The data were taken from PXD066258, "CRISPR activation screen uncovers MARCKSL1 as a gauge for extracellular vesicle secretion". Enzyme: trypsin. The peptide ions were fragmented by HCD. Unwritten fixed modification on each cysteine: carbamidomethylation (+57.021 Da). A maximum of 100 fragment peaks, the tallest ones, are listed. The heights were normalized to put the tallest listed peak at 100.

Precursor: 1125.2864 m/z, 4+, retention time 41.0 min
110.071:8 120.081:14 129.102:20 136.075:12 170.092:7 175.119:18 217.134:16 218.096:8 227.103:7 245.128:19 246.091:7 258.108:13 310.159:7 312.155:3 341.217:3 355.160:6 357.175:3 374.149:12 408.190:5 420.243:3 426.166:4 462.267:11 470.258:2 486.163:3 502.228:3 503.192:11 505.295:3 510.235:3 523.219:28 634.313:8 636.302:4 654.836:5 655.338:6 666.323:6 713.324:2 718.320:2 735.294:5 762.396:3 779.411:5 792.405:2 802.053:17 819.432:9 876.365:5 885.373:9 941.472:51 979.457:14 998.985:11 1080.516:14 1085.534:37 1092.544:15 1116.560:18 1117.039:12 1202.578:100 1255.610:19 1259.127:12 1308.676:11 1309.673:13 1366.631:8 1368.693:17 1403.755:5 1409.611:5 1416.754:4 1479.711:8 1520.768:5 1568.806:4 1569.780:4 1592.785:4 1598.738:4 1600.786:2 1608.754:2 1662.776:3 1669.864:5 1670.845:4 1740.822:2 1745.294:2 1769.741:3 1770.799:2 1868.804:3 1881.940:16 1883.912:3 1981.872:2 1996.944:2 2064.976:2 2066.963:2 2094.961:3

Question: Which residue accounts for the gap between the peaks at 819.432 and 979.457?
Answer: Here the gap is 160.025, a match for cysteine (C) with carbamidomethylation with its residue mass of 160.031.

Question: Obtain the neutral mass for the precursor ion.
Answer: 4497.116 Da; that is (m/z − 1.00728) times 4.

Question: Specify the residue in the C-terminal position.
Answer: Arginine (R).

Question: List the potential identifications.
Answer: NMQEPIALHEMDTSN(deam)GVLLPFYDPDTSIIYLCGKGDSSIR (confidence 90%)

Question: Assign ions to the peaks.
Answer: 1202.578 = y21(2+), 941.472 = y17(2+), 523.219 = int PFYD, 245.128 = int PF, 1255.610 = y11, 175.119 = y1, 802.053 = y21(3+), 1368.693 = y12, 1881.940 = y17, 217.134 = int PF-CO, 1092.544 = y10, 120.081 = imm(F), 1080.516 = y19(2+), 979.457 = y9, 258.108 = int QE, 374.149 = b3, 1259.127 = y22(2+), 136.075 = imm(Y), 998.985 = y18(2+), 503.192 = b4, 462.267 = y4, 819.432 = y8, 885.373 = b16(2+), 634.313 = y6, 218.096 = a2, 110.071 = imm(H), 227.103 = int EP, 246.091 = b2, 666.323 = y18(3+), 355.160 = int QEP, 408.190 = int PFY, 876.365 = b16-H2O(2+), 1669.864 = y15, 735.294 = int PFYDPD, 1409.611 = b12, 426.166 = int FYD, 1568.806 = y14, 486.163 = b4-NH3, 1769.741 = b16, 2094.961 = b19, 1868.804 = b17, 713.324 = b6, 1996.944 = y18, 1981.872 = b18

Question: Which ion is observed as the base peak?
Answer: Ion: y21(2+). m/z: 1202.578. Corresponds to the last 21 residues (PFYDPDTSIIYLCGKGDSSIR), charge 2+.

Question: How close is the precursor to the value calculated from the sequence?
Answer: Calc. m/z 1125.2867, error -0.3 ppm.

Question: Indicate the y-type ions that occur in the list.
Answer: y1, y4, y6, y8, y9, y10, y11, y12, y14, y15, y17, y18, y19, y21 and y22.